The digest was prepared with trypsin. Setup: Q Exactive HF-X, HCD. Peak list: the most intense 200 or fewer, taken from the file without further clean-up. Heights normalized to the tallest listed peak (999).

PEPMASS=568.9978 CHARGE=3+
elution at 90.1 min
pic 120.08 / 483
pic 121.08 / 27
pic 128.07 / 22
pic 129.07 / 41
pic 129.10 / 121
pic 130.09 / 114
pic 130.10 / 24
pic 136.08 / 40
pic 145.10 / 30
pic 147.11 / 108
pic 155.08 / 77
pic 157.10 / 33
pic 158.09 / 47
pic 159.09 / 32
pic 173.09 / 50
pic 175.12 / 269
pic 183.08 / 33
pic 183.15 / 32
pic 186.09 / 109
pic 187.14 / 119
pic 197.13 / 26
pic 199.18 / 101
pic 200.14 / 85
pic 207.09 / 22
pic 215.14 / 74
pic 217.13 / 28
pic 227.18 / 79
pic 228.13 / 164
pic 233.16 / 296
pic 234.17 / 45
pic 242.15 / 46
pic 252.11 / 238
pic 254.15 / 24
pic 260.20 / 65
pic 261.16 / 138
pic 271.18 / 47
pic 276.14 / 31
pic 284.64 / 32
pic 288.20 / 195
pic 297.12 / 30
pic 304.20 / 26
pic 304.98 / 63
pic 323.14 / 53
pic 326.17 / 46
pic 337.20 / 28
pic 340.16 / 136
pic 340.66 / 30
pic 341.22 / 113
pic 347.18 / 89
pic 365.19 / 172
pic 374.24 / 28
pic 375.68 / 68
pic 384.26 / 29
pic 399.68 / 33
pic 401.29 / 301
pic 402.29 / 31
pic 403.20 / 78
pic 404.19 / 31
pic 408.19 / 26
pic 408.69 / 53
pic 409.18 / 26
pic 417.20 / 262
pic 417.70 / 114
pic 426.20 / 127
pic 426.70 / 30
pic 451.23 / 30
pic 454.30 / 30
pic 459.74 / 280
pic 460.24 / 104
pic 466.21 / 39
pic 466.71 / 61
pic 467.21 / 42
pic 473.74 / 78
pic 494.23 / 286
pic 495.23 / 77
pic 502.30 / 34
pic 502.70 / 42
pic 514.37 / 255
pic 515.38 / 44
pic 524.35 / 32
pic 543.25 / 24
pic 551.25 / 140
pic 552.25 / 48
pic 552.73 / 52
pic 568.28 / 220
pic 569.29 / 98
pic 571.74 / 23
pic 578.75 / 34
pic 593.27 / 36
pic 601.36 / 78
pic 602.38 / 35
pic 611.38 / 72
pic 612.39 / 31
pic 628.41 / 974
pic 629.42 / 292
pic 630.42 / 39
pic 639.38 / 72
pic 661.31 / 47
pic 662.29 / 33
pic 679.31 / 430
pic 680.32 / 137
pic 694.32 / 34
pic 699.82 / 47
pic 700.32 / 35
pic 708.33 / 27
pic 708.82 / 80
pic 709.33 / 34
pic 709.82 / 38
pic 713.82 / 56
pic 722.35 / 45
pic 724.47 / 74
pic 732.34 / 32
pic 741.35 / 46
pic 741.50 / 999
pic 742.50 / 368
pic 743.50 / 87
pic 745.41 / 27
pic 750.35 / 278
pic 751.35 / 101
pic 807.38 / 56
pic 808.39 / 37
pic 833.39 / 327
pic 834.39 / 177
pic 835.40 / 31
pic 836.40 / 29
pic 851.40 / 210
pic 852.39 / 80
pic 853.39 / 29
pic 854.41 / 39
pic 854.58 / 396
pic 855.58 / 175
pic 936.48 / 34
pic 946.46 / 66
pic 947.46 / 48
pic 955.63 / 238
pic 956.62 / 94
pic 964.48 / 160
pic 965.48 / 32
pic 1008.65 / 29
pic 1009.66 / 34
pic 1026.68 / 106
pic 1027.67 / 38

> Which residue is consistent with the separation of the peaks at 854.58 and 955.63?
With a residue mass of 101.05, threonine (T) matches the gap of 101.05.

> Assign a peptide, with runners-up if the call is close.
HNIEGQATLLNLLLR
Match confidence: 0.99
Competing matches: n/a

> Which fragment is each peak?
[(145.10, "internal AT-CO"), (155.08, "internal AT-H2O"), (158.09, "y1-NH3+"), (173.09, "internal AT"), (175.12, "y1+"), (186.09, "internal GQ"), (187.14, "internal TL-CO"), (197.13, "internal TL-H2O"), (199.18, "internal LL-CO"), (200.14, "internal NI-CO"), (215.14, "internal TL"), (227.18, "internal LL"), (228.13, "internal NI"), (252.11, "b2+"), (271.18, "y2-NH3+"), (276.14, "b5++"), (288.20, "y2+"), (337.20, "a3+"), (340.16, "b6++"), (340.66, "b6++ isotope"), (341.22, "internal LLN"), (347.18, "b3-H2O+"), (365.19, "b3+"), (375.68, "b7++"), (384.26, "y3-NH3+"), (401.29, "y3+"), (402.29, "y3+ isotope"), (417.20, "b8-H2O++"), (417.70, "b8-H2O++ isotope"), (426.20, "b8++"), (426.70, "b8++ isotope"), (454.30, "internal LLNL"), (473.74, "b9-H2O++"), (494.23, "b4+"), (495.23, "b4+ isotope"), (514.37, "y4+"), (515.38, "y4+ isotope"), (551.25, "b5+"), (552.25, "b5+ isotope"), (611.38, "y5-NH3+"), (628.41, "y5+"), (629.42, "y5+ isotope"), (630.42, "y5+ 2nd isotope"), (661.31, "b6-H2O+"), (662.29, "b6-NH3+"), (679.31, "b6+"), (680.32, "b6+ isotope"), (724.47, "y6-NH3+"), (732.34, "b7-H2O+"), (741.50, "y6+"), (742.50, "y6+ isotope"), (743.50, "y6+ 2nd isotope"), (750.35, "b7+"), (833.39, "b8-H2O+"), (834.39, "b8-H2O+ isotope"), (835.40, "b8-H2O+ 2nd isotope"), (836.40, "b8-H2O+ 3rd isotope"), (851.40, "b8+"), (854.58, "y7+"), (855.58, "y7+ isotope"), (936.48, "a9+"), (955.63, "y8+"), (964.48, "b9+"), (965.48, "b9+ isotope"), (1008.65, "y9-H2O+"), (1009.66, "y9-H2O+ isotope"), (1026.68, "y9+")]

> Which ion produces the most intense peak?
The ion observed at m/z 741.50 is y6+. It represents the last 6 residues (LNLLLR), charge 1+.